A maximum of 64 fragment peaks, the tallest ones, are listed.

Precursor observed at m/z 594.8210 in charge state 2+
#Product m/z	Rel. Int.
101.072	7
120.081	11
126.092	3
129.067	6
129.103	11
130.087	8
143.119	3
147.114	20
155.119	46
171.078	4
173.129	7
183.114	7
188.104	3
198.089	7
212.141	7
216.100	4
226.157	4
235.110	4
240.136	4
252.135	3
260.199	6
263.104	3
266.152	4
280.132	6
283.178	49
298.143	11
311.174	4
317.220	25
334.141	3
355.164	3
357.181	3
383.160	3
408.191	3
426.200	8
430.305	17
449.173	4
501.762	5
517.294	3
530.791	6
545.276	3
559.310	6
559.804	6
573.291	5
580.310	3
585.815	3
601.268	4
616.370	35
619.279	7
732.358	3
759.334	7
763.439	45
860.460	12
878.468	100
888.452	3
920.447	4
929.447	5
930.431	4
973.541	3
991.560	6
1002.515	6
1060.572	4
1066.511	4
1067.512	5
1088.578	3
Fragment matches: 878.468: y8 | 283.178: a4 | 155.119: internal S(-h2o)I-CO | 763.439: y7 | 616.370: y6 | 317.220: y3 | 147.114: y1 | 430.305: y4 | 860.460: y8-H2O | 298.143: internal S(-h2o)ID | 120.081: immonium F | 129.103: y1-H2O | 130.087: y1-NH3 | 426.200: b5 | 101.072: a2 | 183.114: internal S(-h2o)I | 759.334: b8 | 198.089: b3 | 280.132: internal S(-h2o)ID-H2O | 260.199: y2 | 991.560: y9 | 530.791: y10++ | 129.067: b2 | 929.447: b10 | 311.174: b4 | 449.173: internal DFGE | 235.110: internal DF-CO | 1060.572: y10 | 973.541: y9-H2O | 334.141: internal FGE | 585.815: prec-H2O++ | 357.181: internal GEIG | 263.104: internal DF | 408.191: b5-H2O
Match: GAS(-h2o)IDFGEIGIK
Match confidence: low
Close rivals: GASID(-h2o)FGEIGIK [very low]
Same sequence; the site is what is uncertain.
Source protein: Large ribosomal subunit protein uL16 (rplP, A0A4P6HNT5) | Neutral mass: 1187.627 Da

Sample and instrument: Label-free proteomics of sulfate-reducing bacteria grown on different alcohols as electron donors, with lactate as a non-alcohol control, to identify the alcohol dehydrogenases and aldehyde oxidoreductases used. Desulfofundulus kuznetsovii TPOSR was grown on methanol, ethanol, propanediols, butanol, pentanol and heptanol, with and without cobalt and vitamin B12. Desulfofundulus australicum and Solidesulfovibrio carbinolicus were grown on methanol, ethanol and lactate, in biological triplicates. Recorded for this sample: material: cells; genotype: wild type; treatment: electron donor: ethanol; dose: 20 mM; medium: sulfate basal medium with cobalt and vitamin B12; time: mid-exponential phase. enzyme=trypsin. MS/MS on Orbitrap Exploris 480, fragmentation by HCD.